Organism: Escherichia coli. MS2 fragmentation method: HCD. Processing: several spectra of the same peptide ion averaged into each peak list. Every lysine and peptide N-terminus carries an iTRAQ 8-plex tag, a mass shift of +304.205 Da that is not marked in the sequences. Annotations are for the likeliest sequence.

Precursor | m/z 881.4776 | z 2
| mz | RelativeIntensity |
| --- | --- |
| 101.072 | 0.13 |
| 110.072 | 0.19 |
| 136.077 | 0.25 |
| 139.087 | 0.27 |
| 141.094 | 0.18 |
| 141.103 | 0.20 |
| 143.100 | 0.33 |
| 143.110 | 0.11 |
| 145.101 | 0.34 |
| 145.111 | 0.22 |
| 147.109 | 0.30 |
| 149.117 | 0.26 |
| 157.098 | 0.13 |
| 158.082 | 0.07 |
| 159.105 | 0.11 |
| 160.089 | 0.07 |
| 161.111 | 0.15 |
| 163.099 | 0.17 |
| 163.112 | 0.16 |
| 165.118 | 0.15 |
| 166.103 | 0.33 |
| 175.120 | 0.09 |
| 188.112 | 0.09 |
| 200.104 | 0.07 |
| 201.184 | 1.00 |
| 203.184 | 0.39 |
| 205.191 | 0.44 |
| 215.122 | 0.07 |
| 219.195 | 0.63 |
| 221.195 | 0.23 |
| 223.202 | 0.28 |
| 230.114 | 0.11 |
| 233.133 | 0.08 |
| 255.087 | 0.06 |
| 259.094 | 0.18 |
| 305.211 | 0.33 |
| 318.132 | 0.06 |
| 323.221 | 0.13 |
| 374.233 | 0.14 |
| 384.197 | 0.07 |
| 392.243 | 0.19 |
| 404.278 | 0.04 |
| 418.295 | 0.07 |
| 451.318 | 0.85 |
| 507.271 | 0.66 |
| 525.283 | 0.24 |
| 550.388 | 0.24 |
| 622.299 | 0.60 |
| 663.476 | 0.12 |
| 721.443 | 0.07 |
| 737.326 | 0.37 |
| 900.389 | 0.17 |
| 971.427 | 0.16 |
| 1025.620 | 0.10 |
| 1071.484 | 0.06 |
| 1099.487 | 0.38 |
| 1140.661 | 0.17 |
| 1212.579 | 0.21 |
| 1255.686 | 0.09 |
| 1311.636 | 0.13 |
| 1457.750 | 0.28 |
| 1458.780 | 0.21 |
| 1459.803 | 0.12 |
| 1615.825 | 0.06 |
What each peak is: {"101.07": "Q immonium", "136.08": "Y immonium", "305.21": "cleaved tag", "392.24": "b1+", "451.32": "y1+", "507.27": "b2+", "550.39": "y2+", "622.30": "b3+", "663.48": "y3+", "737.33": "b4+", "900.39": "b5+", "971.43": "b6+", "1025.62": "y6+", "1071.48": "a7+", "1099.49": "b7+", "1140.66": "y7+", "1212.58": "b8+", "1255.69": "y8+", "1311.64": "b9+"}
Candidates:
1. SDN(+0.98)DYAQLVK - 99%
PTMs: deamidation on N3 | Chemical formula: C63[13C]14H124N18[15N]2O26 | Explained intensity: 37% | Backbone bonds with an ion: 9 of 9 | Taxon: Escherichia coli | Residues the ladder does not order: none